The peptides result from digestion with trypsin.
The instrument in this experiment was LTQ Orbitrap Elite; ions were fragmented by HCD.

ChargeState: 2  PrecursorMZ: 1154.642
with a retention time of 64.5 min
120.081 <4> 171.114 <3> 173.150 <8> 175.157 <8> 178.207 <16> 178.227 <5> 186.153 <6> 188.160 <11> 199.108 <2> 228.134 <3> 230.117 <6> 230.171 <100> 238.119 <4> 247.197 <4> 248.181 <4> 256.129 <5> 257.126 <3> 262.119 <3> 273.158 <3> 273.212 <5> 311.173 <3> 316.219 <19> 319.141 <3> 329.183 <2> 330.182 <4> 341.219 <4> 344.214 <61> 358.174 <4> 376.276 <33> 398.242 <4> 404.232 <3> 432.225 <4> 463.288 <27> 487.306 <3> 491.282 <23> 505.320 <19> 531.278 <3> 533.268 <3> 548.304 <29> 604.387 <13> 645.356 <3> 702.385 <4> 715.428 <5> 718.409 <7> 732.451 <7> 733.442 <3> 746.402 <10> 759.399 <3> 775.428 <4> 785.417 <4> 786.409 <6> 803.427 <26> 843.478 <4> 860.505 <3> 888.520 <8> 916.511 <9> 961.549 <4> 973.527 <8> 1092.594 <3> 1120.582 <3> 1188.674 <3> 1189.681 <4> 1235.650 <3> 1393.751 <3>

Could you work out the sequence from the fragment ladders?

Precursor m/z 1154.642 at 2+ works out to 2307.269 Da neutral mass.

y series, C-terminal end first, starting from the mass of water plus a proton (19.018):
y1 376.276: +357.258 = K(+229.16)
y2 505.320: +129.044 = E
y3 604.387: +99.067 = V
y4 732.451: +128.064 = Q
y5 860.505: +128.054 = Q
y6 961.549: +101.044 = T
y 1188.674: +227.125 = possibly A + R, or L/I + N, or Q + V (order not shown)
Beyond the last y ion, up to the whole peptide (MH+): 1119.60 = residues not identified by this step

b series, read from the N-terminus, starting from a proton (1.007):
b1 344.214: +343.207 = N with the terminal +229.16
b2 491.282: +147.068 = F
b3 548.304: +57.022 = G
b4 645.356: +97.052 = P
b5 746.402: +101.046 = T
b6 803.427: +57.025 = G
b7 916.511: +113.084 = L/I
b8 973.527: +57.016 = G

Given the precursor mass, the b ion at 973.527 and the y ion at 1188.674 break bonds that are 147.08 apart: F

That gives [TMT6plex]-NFGPTGLGF[227.125 Da]TQQVEK[TMT6plex]; these steps do not settle the rest. Mass does not tell L from I, so L stands for either.

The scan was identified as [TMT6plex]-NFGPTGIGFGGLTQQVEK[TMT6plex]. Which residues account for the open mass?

227.125: GGL, 227.127 by calculation
Its calculated mass is 2307.263 Da, and the precursor gives 2307.269.

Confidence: firm
Peak assignments: imm(F) (120.081), internal GI (171.114), internal PT (199.108), internal QV (228.134), whole tag (230.171), internal GPT-H2O (238.119), internal GPT (256.129), internal QQ (257.126), internal GFG (262.119), a1 (316.219), internal GFGG (319.141), internal TGIG (329.183), b1 (344.214), internal TQQ (358.174), y1 (376.276), a2 (463.288), y2-H2O (487.306), b2 (491.282), y2 (505.320), b3-NH3 (531.278), b3 (548.304), y3 (604.387), b4 (645.356), a5 (718.409), y4 (732.451), b5 (746.402), a6 (775.428), b6-H2O (785.417), b6 (803.427), y5-NH3 (843.478), y5 (860.505), a7 (888.520), b7 (916.511), y6 (961.549), b8 (973.527), y9 (1188.674), y9 13C (1189.681)